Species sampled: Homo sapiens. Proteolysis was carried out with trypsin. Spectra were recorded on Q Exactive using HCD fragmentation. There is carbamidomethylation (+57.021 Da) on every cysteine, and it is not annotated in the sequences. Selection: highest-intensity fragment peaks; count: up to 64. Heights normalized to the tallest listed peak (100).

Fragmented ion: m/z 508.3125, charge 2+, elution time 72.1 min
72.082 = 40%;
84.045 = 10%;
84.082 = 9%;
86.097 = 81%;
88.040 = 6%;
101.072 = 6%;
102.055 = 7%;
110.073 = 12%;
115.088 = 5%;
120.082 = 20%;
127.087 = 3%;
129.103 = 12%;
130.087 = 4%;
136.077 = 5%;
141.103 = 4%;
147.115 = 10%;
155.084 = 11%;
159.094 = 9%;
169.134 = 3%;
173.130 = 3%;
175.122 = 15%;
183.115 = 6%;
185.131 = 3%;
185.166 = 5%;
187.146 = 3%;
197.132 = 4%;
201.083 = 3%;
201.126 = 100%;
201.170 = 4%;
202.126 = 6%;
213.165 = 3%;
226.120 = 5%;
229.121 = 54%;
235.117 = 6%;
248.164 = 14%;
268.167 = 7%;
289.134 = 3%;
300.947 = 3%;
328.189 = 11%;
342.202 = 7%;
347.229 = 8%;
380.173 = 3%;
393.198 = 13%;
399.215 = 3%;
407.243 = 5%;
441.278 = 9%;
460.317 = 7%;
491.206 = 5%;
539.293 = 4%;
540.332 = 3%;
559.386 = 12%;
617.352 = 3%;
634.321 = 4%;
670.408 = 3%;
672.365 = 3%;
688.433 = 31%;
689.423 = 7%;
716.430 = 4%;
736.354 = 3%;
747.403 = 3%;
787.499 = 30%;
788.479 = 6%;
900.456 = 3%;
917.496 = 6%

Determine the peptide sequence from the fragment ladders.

The precursor at m/z 508.3125, charge 2+, has a neutral mass of 1014.610 Da.

y ladder, starting at 19.018 for water plus a proton, read from the C-terminus:
y1 147.115: +128.097 = K
y2 248.164: +101.049 = T
y3 347.229: +99.065 = V
y4 460.317: +113.088 = L/I
y5 559.386: +99.069 = V
y6 688.433: +129.047 = E
y7 787.499: +99.066 = V
Delta (MH+ - last y): 228.12 = a gap consistent with D + L/I, or E + V

The b series is read from the N-terminus and starts from a proton (1.007):
b2 229.121: +228.114 = a gap consistent with D + L/I, or E + V
b3 328.189: +99.068 = V

Combined: <gap 228.114>VEVLVTK. These steps give only the mass of each gap. L = Leu or Ile.

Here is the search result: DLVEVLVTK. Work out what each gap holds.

- DL: calculated 228.111, observed 228.114
Its calculated mass is 1014.596 Da, and the precursor gives 1014.610.

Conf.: secure
Peaks accounted for: imm. V at 72.082, imm. E-H2O at 84.045, imm. K-NH3 at 84.082, imm. L/I at 86.097, a1 at 88.040, imm. E at 102.055, y1-H2O at 129.103, y1-NH3 at 130.087, y1 at 147.115, a2 at 201.126, b2 at 229.121, y2 at 248.164, b3 at 328.189, y3 at 347.229, internal-LVEV at 441.278, y4 at 460.317, y5 at 559.386, y6-H2O at 670.408, y6 at 688.433, y7 at 787.499